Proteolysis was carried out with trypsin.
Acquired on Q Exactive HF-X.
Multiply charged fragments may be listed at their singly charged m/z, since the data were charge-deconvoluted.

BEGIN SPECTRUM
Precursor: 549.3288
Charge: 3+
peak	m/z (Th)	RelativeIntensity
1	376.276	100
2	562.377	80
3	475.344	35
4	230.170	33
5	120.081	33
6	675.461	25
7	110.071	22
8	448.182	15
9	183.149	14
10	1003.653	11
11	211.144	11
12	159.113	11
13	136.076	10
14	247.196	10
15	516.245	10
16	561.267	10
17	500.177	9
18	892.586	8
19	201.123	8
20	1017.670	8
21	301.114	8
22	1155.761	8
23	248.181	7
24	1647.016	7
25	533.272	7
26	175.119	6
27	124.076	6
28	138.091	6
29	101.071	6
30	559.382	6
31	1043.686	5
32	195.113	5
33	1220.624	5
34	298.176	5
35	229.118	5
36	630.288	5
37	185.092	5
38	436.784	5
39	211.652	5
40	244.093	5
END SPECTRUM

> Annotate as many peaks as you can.
y1+ (376.276), y3+ (562.377), y2+ (475.344), intact tag (230.170), Imm-F (120.081), y4+ (675.461), b4+ (448.182), internal-PL-CO (183.149), internal-PL (211.144), b5+ (561.267), internal-IS (201.123), internal-GQD (301.114), a5+ (533.272), Imm-Q (101.071), internal-ISP (298.176), internal-DI (229.118), internal-SP (185.092), internal-QD (244.093)

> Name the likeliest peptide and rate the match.
FGQDIISPLLSVK[TMT6plex], probability 0.99

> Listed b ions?
b4 and b5.

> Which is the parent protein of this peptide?
Sec1 family domain-containing protein 1 (SCFD1, Q8WVM8), residues 51 to 63.

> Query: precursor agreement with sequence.
The computed m/z is 549.3291; the error is therefore -0.5 ppm.